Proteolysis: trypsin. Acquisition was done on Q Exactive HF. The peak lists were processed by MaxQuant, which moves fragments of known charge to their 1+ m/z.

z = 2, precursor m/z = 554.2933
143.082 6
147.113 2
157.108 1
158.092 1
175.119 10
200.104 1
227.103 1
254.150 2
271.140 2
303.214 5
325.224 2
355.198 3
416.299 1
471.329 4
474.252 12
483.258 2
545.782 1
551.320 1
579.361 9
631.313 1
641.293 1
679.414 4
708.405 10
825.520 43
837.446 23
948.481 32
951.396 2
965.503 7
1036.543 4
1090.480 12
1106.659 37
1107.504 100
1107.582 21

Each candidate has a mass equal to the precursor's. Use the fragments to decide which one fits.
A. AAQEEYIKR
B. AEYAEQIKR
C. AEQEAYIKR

Choice A (AAQEEYIKR).

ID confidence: 0.99
Interpreted peaks:
mz,ion
143.082,b2+
157.108,y1-H2O+
158.092,y1-NH3+
175.119,y1+
271.140,b3+
303.214,y2+
416.299,y3+
474.252,y7-H2O++
483.258,y7++
545.782,prec-NH3++
579.361,y4+
708.405,y5+
837.446,y6+
948.481,y7-NH3+
965.503,y7+
1036.543,y8+
1107.582,prec+